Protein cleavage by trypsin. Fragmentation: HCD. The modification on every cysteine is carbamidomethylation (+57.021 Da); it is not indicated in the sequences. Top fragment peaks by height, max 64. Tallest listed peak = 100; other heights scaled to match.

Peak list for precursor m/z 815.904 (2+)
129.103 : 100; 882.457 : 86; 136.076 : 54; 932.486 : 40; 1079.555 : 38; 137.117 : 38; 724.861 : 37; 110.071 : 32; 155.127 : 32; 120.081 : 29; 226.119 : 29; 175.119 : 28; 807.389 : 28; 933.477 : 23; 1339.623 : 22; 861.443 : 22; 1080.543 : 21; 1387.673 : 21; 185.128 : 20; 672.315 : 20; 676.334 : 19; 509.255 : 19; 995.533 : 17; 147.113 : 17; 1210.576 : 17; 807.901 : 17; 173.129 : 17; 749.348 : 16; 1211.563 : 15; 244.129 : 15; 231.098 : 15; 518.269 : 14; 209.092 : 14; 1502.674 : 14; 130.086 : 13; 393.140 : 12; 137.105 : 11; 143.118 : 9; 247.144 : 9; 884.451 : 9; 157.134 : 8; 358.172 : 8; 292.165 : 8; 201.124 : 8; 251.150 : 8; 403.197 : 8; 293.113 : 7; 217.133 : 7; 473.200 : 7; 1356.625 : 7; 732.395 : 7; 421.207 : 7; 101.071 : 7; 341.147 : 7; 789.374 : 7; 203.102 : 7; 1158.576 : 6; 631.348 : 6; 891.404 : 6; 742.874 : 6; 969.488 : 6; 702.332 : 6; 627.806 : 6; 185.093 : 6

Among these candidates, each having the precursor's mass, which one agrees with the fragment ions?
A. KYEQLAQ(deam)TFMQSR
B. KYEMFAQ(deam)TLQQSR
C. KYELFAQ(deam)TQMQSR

B, sequence KYEMFAQ(deam)TLQQSR.

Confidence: 0.99
Peak assignments:
- 101.071: imm. Q
- 120.081: imm. F
- 136.076: imm. Y
- 175.119: y1
- 292.165: b2
- 403.197: b3-H2O
- 421.207: b3
- 518.269: y4
- 631.348: y5
- 676.334: b11-H2O^2
- 732.395: y6
- 807.389: parent-NH3^2
- 861.443: y7
- 932.486: y8
- 1079.555: y9
- 1210.576: y10
- 1339.623: y11
- 1502.674: y12